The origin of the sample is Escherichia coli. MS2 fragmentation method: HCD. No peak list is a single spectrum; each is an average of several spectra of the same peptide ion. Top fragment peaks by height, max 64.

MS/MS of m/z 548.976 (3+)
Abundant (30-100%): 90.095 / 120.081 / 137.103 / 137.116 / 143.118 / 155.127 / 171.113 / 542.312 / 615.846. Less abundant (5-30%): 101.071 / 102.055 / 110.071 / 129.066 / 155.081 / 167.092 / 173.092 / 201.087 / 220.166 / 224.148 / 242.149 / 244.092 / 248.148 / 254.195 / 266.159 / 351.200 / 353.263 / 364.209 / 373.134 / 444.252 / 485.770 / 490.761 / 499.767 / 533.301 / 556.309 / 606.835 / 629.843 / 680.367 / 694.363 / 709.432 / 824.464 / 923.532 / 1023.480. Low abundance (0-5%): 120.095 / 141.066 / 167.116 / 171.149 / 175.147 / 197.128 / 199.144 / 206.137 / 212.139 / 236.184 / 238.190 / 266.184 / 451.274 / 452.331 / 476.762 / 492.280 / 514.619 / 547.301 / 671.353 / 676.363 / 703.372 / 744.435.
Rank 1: AVAEGASK(+8)VDGAEVVVK(+8)
Estimated confidence: firm, 99%
Molecular formula: C58[13C]12H121N15[15N]4O25 | Explained intensity: 39% | Bonds covered: 9 of 16 | Residues the ladder does not order: A1-V2, E4-K8, G11-E13
Labelled peaks: 102.055 -> immonium E; 137.116 -> y1-18; 143.118 -> a2; 155.127 -> y1; 171.113 -> b2; 236.184 -> y2-18; 242.149 -> b3; 244.092 -> internal DGA; 254.195 -> y2; 353.263 -> y3; 373.134 -> internal DGAE; 452.331 -> y4; 492.280 -> y15(3+); 709.432 -> y7; 824.464 -> y8; 923.532 -> y9